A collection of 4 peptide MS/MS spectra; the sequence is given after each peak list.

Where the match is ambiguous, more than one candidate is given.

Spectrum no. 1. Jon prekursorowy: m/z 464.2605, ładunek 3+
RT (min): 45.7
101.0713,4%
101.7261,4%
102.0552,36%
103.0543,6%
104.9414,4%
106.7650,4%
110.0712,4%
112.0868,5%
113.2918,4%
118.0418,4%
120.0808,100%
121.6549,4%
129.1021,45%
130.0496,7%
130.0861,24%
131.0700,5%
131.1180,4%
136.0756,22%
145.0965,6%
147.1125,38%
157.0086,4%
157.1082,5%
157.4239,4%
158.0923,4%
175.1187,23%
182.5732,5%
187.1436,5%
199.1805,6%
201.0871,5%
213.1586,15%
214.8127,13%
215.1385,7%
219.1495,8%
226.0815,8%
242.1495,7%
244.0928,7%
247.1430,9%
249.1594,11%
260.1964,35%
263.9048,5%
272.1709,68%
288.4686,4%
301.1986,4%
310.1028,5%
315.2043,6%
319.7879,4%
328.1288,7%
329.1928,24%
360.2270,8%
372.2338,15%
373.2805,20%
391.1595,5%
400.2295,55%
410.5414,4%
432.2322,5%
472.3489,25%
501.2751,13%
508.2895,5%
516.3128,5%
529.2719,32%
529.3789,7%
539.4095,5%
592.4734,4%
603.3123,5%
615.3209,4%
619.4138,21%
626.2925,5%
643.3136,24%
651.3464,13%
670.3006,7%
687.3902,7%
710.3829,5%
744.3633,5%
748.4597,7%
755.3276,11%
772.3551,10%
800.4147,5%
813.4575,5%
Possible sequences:
* RTAAENEFVLLK: secure, 99%
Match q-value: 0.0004; Precursor neutral mass: 1389.760 Da
Identified fragments: y1 147.1125, y2 260.1964, y3 373.2805, y3(2+) 187.1436, y4 472.3489, y5 619.4138, y6 748.4597, b3 329.1928, b4 400.2295, b5 529.2719, b6 643.3136, b7 772.3551, y1-18 129.1021, y1-17 130.0861, b6-17 626.2925, b7-17 755.3276, a3 301.1986, a4 372.2338, a5 501.2751, a6 615.3209, a7 744.3633, AE internal 201.0871, VL internal 213.1586, FV-28 internal 219.1495, EN-18 internal 226.0815, EN internal 244.0928, FV internal 247.1430, FVL internal 360.2270, NEF internal 391.1595, immonium E 102.0552, immonium R-17 112.0868, immonium F 120.0808

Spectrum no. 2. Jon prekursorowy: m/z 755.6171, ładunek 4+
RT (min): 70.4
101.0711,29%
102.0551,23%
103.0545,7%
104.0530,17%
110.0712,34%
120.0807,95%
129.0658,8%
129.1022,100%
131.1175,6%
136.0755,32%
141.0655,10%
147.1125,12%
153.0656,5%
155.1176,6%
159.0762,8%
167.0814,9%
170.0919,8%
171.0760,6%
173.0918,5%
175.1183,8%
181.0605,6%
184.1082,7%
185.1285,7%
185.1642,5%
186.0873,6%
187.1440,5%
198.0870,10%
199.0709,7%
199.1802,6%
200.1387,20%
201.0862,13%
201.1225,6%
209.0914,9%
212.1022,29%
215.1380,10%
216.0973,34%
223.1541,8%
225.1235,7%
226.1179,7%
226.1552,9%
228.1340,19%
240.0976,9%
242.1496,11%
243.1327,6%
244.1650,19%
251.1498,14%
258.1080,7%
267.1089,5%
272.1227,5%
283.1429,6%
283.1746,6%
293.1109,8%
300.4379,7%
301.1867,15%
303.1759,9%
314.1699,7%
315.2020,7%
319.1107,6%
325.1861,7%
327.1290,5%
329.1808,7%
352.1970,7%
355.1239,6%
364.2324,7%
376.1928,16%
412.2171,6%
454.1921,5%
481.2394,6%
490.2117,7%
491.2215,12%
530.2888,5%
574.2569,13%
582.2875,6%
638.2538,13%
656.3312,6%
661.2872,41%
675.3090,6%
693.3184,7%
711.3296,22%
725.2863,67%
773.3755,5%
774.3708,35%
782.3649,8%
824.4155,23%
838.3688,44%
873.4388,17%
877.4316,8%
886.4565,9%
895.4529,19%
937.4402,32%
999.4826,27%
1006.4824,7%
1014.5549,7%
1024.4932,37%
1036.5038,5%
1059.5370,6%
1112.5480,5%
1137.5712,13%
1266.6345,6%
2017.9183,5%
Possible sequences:
* TLHETELAELQSQISDTSVVLSM[Oxidation]DNSR: secure, 99%
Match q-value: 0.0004; Protein's organism: Mus musculus; Precursor neutral mass: 3018.439 Da
Identified fragments: y1 175.1183, y3 376.1928, y4 491.2215, y5 638.2538, y6 725.2863, y7 838.3688, y8 937.4402, y9 1036.5038, b2 215.1380, b3 352.1970, b4 481.2394, b5 582.2875, b6 711.3296, b7 824.4155, b8 895.4529, b9 1024.4932, b10 1137.5712, y5-64 574.2569, y6-64 661.2872, y7-64 774.3708, y8-64 873.4388, y10-64 1059.5370, b6-18 693.3184, b8-18 877.4316, b9-18 1006.4824, a2 187.1440, ELA internal 314.1699, LQS internal 329.1808, immonium Q 101.0711, immonium E 102.0551, immonium M 104.0530, immonium H 110.0712

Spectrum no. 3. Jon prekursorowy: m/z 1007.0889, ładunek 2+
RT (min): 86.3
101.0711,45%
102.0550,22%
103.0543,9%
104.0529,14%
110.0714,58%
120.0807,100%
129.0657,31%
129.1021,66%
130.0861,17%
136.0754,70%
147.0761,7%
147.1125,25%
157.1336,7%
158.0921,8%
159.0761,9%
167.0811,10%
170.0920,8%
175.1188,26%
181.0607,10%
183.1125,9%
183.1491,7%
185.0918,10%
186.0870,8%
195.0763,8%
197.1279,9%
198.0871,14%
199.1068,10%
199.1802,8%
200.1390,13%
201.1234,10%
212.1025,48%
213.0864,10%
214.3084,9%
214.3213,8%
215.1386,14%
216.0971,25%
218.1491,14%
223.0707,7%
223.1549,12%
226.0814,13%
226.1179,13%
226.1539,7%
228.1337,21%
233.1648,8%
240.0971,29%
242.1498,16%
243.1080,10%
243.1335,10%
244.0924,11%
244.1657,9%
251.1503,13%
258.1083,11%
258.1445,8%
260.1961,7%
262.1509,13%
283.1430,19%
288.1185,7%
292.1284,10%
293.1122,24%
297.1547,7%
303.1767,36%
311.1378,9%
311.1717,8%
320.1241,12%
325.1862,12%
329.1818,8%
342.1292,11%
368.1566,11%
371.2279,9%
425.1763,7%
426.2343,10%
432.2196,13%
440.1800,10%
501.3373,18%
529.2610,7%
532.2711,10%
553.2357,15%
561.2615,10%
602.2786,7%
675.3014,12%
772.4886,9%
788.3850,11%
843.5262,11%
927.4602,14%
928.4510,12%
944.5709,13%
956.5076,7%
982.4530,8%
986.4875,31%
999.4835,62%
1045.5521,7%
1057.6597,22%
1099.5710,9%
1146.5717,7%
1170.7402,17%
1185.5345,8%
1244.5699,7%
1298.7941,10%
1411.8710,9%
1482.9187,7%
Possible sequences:
* VSQSEALQILTAASILQIK: probable, 90%
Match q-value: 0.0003; Protein's organism: Mus musculus; Precursor neutral mass: 2012.163 Da
Identified fragments: y1 147.1125, y2 260.1961, y4 501.3373, y7 772.4886, y8 843.5262, y9 944.5709, y10 1057.6597, y11 1170.7402, y12 1298.7941, y13 1411.8710, y14 1482.9187, b6 602.2786, b9 956.5076, y1-18 129.1021, y1-17 130.0861, y3-17 371.2279, b3-18 297.1547, immonium Q 101.0711, immonium E 102.0550

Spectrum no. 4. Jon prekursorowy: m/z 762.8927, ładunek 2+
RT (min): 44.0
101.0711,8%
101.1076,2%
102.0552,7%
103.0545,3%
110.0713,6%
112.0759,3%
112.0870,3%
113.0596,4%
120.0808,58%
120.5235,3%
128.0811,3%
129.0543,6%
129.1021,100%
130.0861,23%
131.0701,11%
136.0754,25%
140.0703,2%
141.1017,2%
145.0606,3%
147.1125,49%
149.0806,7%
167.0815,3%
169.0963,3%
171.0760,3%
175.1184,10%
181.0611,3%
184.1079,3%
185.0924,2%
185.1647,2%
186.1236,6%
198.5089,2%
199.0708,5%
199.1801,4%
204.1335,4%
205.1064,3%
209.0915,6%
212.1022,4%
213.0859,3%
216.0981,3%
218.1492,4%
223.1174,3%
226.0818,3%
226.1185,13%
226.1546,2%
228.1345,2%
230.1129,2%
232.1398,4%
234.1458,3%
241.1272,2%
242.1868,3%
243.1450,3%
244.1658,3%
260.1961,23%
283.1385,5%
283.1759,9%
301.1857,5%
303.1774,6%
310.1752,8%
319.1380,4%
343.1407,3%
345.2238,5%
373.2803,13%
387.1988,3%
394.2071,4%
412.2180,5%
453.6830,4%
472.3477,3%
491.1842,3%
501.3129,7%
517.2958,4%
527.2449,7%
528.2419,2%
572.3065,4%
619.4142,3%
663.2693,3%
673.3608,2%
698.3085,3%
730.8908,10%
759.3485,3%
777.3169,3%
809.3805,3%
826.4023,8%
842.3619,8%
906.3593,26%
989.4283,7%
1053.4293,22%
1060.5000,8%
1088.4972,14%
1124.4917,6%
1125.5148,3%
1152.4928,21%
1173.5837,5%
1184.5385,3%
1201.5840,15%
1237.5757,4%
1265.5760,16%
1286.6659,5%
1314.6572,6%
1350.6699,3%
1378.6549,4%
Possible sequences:
* RTEM[Oxidation]ENEFVLIK: secure, 99%
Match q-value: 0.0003; Protein's organism: Mus musculus; Precursor neutral mass: 1523.771 Da
Identified fragments: y1 147.1125, y2 260.1961, y3 373.2803, y4 472.3477, y5 619.4142, b3 387.1988, b5 663.2693, b6 777.3169, b7 906.3593, b7(2+) 453.6830, b8 1053.4293, b9 1152.4928, b10 1265.5760, b11 1378.6549, y1-18 129.1021, y1-17 130.0861, y2-18 242.1868, y11-18 1350.6699, b2-17 241.1272, b7-64 842.3619, b8-64 989.4283, b9-64 1088.4972, b10-64 1201.5840, b11-64 1314.6572, a10 1237.5757, prec-64(2+) 730.8908, immonium K 101.1076, immonium E 102.0552, immonium R-17 112.0870, immonium F 120.0808

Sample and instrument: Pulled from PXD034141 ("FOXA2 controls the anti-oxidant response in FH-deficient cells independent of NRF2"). The origin of the sample is Mus musculus. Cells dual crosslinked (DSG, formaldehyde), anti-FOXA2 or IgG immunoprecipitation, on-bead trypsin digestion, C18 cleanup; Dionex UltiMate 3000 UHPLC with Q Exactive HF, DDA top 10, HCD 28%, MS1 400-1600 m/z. Digestion: trypsin. Data were collected with HCD fragmentation on Q Exactive HF.